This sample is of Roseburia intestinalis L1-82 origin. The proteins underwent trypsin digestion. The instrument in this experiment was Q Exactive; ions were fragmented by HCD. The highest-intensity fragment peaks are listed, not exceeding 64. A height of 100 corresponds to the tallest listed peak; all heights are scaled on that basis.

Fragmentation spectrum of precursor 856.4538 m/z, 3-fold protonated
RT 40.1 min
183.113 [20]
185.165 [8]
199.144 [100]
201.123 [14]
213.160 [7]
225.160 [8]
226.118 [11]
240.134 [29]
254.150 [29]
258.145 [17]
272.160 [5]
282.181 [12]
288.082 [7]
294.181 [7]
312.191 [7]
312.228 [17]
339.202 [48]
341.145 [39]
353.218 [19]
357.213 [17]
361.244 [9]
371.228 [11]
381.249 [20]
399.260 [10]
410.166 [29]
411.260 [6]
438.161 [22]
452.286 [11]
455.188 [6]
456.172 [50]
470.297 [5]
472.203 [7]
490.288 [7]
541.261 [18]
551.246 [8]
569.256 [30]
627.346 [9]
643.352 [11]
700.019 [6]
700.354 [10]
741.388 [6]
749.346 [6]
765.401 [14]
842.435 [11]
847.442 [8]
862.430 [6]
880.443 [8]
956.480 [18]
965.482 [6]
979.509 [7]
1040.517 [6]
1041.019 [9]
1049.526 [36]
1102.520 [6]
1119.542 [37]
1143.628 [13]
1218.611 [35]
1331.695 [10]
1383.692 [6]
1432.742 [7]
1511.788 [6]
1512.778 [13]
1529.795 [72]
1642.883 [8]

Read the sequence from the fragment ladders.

For the precursor at m/z 856.4538 in charge state 3+, the neutral mass is 2566.340 Da.

Here is the y series, read from the C-terminus and starting from water plus a proton (19.018):
y? 361.244: +342.226 = an unassigned stretch
y? 490.288: +129.044 = E
y? 627.346: +137.058 = H
y? 741.388: +114.042 = N
y? 842.435: +101.047 = T
y? 956.480: +114.045 = N
y? 1119.542: +163.062 = Y
y? 1218.611: +99.069 = V
y? 1331.695: +113.084 = L/I
y? 1432.742: +101.047 = T
y? 1529.795: +97.053 = P
y? 1642.883: +113.088 = L/I
From: last y ion; to: whole peptide (MH+); difference: 924.46 = an unassigned stretch

Stepping through the b ions from the N-terminus, beginning from a proton (1.007):
b2 199.144: +198.137 = perhaps V + V
b3 312.228: +113.084 = L/I
b4 399.260: +87.032 = S
b5 470.297: +71.037 = A

Given the precursor mass, the b ion at 470.297 and the y ion at 1642.883 break bonds that are 455.17 apart: an unassigned stretch

Reading, N- to C-terminus: <198.137>LSA<455.17>LPTLVYNTNHE<342.226> (unresolved stretches are given as masses). Mass does not tell L from I, so L stands for either.

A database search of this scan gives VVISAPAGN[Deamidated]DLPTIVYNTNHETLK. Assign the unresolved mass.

The gap of 198.137 is VV, calculated 198.137.
The gap of 455.17 is PAGN[Deamidated]D, calculated 455.165.
The gap of 342.226 is TLK, calculated 342.227.
The whole peptide comes to 2566.328 Da, against 2566.340 measured.

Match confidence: highly likely
Assigned peaks: 199.144 is b2, 1529.795 is y13, 456.172 is int(PAGN[Deamidated]D), 341.145 is int(PAGN[Deamidated]), 1119.542 is y9, 1049.526 is y19++, 1218.611 is y10, 569.256 is int(PAGN[Deamidated]DL), 254.150 is int(ISA-H2O), 240.134 is int(APA), 381.249 is b4-H2O, 183.113 is int(IS-H2O), 956.480 is y8, 312.228 is b3, 201.123 is int(IS), 765.401 is y13++, 1512.778 is y13-NH3, 452.286 is b5-H2O, 371.228 is int(VISA), 842.435 is y7, 226.118 is int(PAG), 399.260 is b4, 1331.695 is y11, 627.346 is y5, 361.244 is y3, 1041.019 is y19-NH3++, 1642.883 is y14, 185.165 is int(VI-CO), 213.160 is int(VI), 288.082 is int(GN[Deamidated]D), 312.191 is int(LPT), 490.288 is y4, 294.181 is int(LPT-H2O), 1432.742 is y12, 741.388 is y6, 1511.788 is y13-H2O, 1040.517 is y19-H2O++, 965.482 is y17++, 1102.520 is y9-NH3, 411.260 is int(PTIV), 272.160 is int(ISA), 470.297 is b5